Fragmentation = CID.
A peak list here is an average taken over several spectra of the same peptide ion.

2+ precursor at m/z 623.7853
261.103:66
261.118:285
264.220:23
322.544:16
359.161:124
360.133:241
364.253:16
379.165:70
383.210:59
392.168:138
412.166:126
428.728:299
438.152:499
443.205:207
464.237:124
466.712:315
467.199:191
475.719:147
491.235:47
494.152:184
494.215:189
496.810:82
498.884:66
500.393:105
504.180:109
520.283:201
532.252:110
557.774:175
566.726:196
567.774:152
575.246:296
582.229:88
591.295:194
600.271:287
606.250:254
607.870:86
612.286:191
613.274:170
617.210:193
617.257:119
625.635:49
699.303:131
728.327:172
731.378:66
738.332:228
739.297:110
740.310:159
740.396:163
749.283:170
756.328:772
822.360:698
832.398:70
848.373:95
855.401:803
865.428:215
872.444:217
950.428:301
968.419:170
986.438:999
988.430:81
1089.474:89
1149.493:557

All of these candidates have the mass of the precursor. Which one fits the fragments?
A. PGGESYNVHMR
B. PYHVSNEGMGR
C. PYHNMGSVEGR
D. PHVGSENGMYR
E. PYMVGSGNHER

Choice E, PYMVGSGNHER.

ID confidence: 0.99
Labelled peaks:
612.286  y_5
699.303  y_6
756.328  y_7
855.401  y_8
986.438  y_9
1149.493  y_10
575.246  y_10(2+)
261.118  b_2
392.168  b_3
491.235  b_4
738.332  y_7-18
739.297  y_7-17
968.419  y_9-18
566.726  y_10-17(2+)
617.257  b_6-18